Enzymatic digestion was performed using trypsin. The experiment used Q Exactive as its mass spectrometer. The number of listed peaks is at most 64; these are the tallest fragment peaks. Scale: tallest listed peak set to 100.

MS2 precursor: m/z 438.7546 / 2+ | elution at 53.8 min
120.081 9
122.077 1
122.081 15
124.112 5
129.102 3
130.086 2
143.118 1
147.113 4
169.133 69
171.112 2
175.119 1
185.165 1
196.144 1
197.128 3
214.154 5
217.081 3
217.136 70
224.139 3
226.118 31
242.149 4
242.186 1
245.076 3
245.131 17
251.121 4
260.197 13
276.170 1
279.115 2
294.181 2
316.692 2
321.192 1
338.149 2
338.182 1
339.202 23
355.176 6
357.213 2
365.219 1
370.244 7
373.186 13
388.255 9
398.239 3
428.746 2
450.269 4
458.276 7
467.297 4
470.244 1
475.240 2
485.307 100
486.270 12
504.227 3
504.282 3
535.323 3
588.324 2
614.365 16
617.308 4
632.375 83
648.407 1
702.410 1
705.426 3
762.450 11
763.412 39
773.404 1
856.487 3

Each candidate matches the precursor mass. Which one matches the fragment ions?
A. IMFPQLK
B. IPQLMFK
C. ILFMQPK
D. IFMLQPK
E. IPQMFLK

A = IMFPQLK. Matched b and y ion counts: 9 for A, 4 for B, 2 for C, 3 for D and 6 for E.

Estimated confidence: high
Fragment ions: 147.113 [y1], 260.197 [y2], 388.255 [y3], 485.307 [y4], 632.375 [y5], 316.692 [y5++], 763.412 [y6], 245.131 [b2], 617.308 [b5], 129.102 [y1-H2O], 130.086 [y1-NH3], 242.186 [y2-H2O], 370.244 [y3-H2O], 467.297 [y4-H2O], 217.136 [a2], 214.154 [int(QL-CO)], 226.118 [int(PQ)], 242.149 [int(QL)], 251.121 [int(MF-CO)], 279.115 [int(MF)], 339.202 [int(PQL)], 373.186 [int(FPQ)], 486.270 [int(FPQL)], 504.227 [int(MFPQ)], 120.081 [Imm-F]